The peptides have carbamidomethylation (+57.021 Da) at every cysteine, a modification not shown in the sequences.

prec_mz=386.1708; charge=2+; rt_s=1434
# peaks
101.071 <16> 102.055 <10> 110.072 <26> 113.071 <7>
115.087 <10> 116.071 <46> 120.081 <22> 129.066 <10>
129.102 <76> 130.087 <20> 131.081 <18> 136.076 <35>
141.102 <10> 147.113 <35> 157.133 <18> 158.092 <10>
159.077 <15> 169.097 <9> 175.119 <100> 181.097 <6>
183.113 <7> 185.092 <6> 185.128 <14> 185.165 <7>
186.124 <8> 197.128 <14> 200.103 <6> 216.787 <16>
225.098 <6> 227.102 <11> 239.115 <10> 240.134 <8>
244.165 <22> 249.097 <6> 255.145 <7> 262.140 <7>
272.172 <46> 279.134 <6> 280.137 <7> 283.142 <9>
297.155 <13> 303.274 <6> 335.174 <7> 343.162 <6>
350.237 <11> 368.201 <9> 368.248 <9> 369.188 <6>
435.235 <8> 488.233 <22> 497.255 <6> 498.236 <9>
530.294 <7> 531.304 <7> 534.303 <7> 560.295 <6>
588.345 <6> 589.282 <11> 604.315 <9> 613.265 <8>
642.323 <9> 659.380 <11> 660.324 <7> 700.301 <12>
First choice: ASDYGMK 0.99
PTMs: none
Chemical formula: C32H50N8O12S
Calculated monoisotopic mass: 770.3269 Da
Mass error: +0.2 ppm
Intensity explained: 25%
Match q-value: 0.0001
Species: Homo sapiens
Neutral mass: 770.327 Da
Residues the ladder does not order: G5-M6
Peak assignments: 129.102: y1-H2O; 147.113: y1; 136.076: imm. Y; 130.087: y1-NH3; 131.081: a2; 159.077: b2; 700.301: y6; 498.236: y4; 613.265: y5; 335.174: y3

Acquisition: The sample analysed here came from Homo sapiens. Experimental condition: material: brain tissue; clinical group: idiopathic Parkinson's disease. Digestion protease: trypsin. Which instrument and fragmentation? Q Exactive HF and HCD.